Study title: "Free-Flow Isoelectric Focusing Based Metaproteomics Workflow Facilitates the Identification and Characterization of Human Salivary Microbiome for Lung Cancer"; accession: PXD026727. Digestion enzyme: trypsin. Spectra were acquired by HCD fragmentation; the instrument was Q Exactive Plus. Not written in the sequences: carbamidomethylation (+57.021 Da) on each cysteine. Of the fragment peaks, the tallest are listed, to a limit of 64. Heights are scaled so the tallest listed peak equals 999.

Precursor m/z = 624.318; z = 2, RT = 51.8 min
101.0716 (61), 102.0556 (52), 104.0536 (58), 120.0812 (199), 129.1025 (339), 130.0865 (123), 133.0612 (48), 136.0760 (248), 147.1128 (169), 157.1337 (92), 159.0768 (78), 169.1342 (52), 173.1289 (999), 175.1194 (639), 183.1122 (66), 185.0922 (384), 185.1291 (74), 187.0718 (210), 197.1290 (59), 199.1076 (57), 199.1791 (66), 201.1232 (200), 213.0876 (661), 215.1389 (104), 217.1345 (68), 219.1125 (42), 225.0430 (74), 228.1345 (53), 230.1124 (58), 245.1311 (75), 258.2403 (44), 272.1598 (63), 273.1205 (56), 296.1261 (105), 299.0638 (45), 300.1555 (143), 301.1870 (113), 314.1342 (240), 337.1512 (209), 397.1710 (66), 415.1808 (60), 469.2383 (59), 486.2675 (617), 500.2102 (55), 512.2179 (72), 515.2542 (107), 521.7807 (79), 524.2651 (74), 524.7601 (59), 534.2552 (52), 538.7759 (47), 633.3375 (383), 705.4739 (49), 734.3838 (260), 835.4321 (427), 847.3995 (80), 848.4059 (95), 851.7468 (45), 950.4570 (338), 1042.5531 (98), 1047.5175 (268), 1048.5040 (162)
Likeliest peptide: SLPDTTFPVDR, 0.99
Calculated mass: 1246.6194 Da | Matched intensity: 66% | Bond coverage: 7 of 10 | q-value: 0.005 | Peptide ends: one end was not made by the enzyme
Explained peaks: immonium F (120.08), internal PV-CO (169.13), a2+ (173.13), y1+ (175.12), b2-H2O+ (183.11), internal PD-CO (185.09), internal PV (197.13), b2+ (201.12), internal PD (213.09), internal FP-CO (217.13), internal FP (245.13), y2-NH3+ (273.12), internal PDT-H2O (296.13), internal PDT (314.13), internal PDTT (415.18), y4-NH3+ (469.24), y4+ (486.27), y9-H2O++ (515.25), y9++ (524.27), y9++ iso1 (524.76), y5+ (633.34), y6+ (734.38), y7+ (835.43), y8+ (950.46), y9+ (1047.52), y9+ iso1 (1048.50)